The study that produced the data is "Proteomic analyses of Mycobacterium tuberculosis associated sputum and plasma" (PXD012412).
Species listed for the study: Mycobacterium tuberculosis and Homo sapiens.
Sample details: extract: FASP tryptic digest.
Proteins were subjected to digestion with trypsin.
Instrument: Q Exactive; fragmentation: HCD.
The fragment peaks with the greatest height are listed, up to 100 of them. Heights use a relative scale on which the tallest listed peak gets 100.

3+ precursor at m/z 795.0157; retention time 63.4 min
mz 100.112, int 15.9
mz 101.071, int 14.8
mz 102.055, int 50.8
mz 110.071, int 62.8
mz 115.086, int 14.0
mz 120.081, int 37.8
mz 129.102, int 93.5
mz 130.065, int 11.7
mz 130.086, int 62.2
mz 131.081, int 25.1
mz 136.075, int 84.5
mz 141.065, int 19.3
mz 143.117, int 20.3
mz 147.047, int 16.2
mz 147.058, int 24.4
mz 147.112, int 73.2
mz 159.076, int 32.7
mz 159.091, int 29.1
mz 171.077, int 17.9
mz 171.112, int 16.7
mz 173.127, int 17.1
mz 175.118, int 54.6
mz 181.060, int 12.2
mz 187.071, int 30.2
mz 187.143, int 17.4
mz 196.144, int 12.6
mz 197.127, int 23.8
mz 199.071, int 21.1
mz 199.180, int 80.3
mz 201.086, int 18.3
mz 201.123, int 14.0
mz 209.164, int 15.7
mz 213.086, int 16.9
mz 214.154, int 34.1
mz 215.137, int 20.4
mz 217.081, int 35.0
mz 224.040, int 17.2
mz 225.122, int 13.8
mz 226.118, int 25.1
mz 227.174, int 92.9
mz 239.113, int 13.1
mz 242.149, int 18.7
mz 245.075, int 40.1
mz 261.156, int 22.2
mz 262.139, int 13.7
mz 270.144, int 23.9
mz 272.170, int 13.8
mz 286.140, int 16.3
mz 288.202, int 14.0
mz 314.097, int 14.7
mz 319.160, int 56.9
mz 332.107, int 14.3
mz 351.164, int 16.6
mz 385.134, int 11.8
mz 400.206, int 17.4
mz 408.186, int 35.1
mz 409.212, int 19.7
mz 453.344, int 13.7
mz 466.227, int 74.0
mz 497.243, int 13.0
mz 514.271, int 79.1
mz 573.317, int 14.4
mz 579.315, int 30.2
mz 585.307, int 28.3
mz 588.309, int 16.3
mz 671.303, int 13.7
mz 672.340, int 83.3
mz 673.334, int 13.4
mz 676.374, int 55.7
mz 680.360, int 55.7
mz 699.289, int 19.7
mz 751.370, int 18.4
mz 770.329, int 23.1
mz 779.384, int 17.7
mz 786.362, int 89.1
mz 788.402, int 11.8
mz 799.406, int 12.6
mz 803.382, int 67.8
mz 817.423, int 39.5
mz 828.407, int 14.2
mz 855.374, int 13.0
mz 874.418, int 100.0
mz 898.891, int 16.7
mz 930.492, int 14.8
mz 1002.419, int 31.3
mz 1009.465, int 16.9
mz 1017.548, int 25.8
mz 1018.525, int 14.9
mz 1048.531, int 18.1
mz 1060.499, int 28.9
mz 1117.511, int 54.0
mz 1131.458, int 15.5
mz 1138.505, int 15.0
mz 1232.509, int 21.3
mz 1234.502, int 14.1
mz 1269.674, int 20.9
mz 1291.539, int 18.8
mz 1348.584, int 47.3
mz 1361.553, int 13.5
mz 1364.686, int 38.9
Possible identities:
- TCVADESAENCDKSLHTLFGDK (85%)
Formula: C98H155N27O38S2
Calculated mass: 2382.0468 Da
Bond coverage: 9 of 21
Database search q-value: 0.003
Protein match: Albumin (ALB, P02768)
Position in protein: 76-97
Taxon: Homo sapiens
Neutral mass: 2382.025 Da
Order not fixed by the main ion series: T1-D12, K13-S14
Peaks accounted for:
102.055 → Imm-E
110.071 → Imm-H
120.081 → Imm-F
129.102 → y1-H2O
130.086 → y1-NH3
147.112 → y1
262.139 → y2
286.140 → int. VAD
314.097 → int. DES-H2O
319.160 → y3
332.107 → int. DES
400.206 → y7-H2O(2+)
409.212 → y7(2+)
466.227 → y4
573.317 → y10(2+)
579.315 → y5
673.334 → y12-H2O(2+)
680.360 → y6
799.406 → y7-H2O
817.423 → y7
930.492 → y8